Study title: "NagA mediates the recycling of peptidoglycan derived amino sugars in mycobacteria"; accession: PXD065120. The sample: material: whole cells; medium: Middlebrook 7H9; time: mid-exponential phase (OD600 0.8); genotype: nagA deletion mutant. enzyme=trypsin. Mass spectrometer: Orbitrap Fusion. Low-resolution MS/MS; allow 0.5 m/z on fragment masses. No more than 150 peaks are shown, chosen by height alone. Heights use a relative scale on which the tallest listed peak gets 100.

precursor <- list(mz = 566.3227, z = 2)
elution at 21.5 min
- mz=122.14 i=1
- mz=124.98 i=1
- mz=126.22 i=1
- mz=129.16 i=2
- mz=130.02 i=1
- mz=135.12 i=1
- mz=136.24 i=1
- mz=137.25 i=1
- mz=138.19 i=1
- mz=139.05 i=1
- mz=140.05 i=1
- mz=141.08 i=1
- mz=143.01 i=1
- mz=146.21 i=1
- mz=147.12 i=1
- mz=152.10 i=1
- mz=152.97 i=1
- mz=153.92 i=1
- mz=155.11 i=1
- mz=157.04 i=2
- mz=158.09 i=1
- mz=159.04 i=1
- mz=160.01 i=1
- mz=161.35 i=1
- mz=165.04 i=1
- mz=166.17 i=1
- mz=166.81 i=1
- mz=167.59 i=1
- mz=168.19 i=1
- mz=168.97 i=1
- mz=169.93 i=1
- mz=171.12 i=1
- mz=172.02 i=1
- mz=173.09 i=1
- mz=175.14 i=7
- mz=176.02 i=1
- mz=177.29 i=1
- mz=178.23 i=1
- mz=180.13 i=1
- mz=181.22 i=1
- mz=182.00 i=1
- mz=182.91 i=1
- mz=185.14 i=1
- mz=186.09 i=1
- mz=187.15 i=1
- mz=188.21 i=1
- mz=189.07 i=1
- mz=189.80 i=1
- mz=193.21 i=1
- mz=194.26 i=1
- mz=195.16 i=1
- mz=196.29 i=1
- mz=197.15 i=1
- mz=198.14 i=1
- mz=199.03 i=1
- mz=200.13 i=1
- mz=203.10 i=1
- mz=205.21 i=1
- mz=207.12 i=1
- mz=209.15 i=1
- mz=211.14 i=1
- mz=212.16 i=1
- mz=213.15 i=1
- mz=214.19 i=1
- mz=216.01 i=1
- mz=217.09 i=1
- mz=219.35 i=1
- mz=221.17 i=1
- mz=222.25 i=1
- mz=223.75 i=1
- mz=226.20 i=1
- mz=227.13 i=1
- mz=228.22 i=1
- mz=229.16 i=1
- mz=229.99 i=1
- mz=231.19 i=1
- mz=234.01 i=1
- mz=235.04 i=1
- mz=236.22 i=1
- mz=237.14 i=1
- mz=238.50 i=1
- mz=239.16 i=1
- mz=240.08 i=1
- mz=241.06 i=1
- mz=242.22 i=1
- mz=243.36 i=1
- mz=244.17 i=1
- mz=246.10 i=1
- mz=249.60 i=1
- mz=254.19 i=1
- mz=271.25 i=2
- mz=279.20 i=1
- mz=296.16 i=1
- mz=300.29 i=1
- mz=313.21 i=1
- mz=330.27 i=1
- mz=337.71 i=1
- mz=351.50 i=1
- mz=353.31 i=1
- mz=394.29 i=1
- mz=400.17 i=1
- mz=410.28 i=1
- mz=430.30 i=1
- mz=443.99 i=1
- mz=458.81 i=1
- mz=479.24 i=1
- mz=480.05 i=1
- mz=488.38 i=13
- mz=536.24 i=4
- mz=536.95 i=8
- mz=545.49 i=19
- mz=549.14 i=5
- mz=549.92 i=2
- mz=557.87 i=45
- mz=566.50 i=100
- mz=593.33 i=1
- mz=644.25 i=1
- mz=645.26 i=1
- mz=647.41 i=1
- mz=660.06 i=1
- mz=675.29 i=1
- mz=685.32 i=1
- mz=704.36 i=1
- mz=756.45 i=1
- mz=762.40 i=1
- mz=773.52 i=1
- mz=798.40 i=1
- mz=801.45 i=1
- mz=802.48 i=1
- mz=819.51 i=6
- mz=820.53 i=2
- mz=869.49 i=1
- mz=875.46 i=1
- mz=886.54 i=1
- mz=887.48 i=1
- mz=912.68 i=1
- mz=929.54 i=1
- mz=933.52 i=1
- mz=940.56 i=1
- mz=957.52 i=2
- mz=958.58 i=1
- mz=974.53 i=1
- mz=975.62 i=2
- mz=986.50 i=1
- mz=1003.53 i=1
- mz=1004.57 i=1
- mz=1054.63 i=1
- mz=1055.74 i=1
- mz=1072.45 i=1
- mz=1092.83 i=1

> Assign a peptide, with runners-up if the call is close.
RRPEYLAAR 99%

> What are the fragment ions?
y8^2+ = 488.38, y1 = 175.14, y7 = 819.51, y8 = 975.62, y7 isotope = 820.53, a1 = 129.16, y1-H2O = 157.04, y5 = 593.33, b2-NH3 = 296.16, b2 = 313.21, b8-NH3 = 940.56